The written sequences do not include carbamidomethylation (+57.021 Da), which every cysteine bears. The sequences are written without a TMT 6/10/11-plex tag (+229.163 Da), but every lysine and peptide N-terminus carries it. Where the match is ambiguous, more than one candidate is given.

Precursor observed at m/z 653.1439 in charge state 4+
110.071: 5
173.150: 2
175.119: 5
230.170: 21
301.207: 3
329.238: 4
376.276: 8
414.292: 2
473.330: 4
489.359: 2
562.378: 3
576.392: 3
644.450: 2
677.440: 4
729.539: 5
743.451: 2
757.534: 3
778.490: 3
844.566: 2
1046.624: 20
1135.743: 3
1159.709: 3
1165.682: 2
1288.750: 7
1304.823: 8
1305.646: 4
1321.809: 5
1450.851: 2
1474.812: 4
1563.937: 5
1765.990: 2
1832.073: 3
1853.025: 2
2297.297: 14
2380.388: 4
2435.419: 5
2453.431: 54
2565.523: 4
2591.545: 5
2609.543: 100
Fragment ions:
ion	m/z
cleaved tag	230.170
y1	376.276
y2	489.359
y3	576.392
b2	644.450
y4	677.440
a3	729.539
b3	757.534
y5	778.490
b4	844.566
b6	1046.624
y6	1135.743
b7	1159.709
b8	1288.750
y8	1321.809
y9	1450.851
b10	1474.812
y10	1563.937
y12	1765.990
b11	1832.073
y13	1853.025
p	2609.543
Best candidate: KGLSSDLEGEKTTSLK - very high
Chemical formula: C103[13C]16H205N23[15N]4O36
Monoisotopic mass: 2608.5459 Da
Precursor error: +0.2 ppm
Matched intensity: 62%
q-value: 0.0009
Order not shown by the fragments: K1-G2, S5-D6, G9-E10

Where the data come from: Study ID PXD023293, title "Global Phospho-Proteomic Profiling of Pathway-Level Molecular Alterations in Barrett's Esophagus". This one is from Homo sapiens. Sample conditions: material: esophageal biopsy; multiplexed: Barrett's esophagus, paired adjacent normal and non-Barrett's control biopsies. enzyme=trypsin. Data acquired on Q Exactive HF-X. Peaks come from MaxQuant's processed lists, in which most multiply charged fragments are given as 1+.